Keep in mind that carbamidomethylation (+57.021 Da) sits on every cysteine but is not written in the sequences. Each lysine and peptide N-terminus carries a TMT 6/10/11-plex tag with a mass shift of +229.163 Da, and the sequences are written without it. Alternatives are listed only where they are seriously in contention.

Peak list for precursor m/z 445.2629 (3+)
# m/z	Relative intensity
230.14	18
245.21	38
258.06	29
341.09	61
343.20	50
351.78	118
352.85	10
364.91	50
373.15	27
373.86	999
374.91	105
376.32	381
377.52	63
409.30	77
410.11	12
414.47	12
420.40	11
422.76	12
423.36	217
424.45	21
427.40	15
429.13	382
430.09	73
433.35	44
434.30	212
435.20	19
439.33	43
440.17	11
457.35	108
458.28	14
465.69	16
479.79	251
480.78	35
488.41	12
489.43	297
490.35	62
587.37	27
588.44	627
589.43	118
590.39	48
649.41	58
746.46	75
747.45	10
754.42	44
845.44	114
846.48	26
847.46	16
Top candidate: VQMPCLK (confidence 0.99)
Monoisotopic mass: 1332.7663 Da; Error: +0.4 ppm; Explained intensity: 69%; Bonds covered: 5 of 6; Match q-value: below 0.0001; Protein match: Protein AHNAK2 (AHNAK2, Q8IVF2); Protein positions: 4219-4225; Precursor neutral mass: 1332.767 Da
Peak annotations:
  373.86 y4++
  588.44 b3+
  376.32 y1+
  489.43 y2+
  479.79 b6++
  423.36 b5++
  589.43 b3+ M+1
  845.44 b5+
  457.35 b2+
  746.46 y4+
  377.52 y1+ M+1
  490.35 y2+ M+1
  649.41 y3+
  343.20 b4++
  245.21 y2++
  846.48 b5+ M+1
  458.28 b2+ M+1
  747.45 y4+ M+1

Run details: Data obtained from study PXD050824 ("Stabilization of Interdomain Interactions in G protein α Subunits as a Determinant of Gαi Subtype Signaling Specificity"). Material from Homo sapiens was analysed. Cleavage enzyme: trypsin. These are CID spectra acquired on Orbitrap Fusion. The fragment scans are low resolution (about ±0.5 m/z).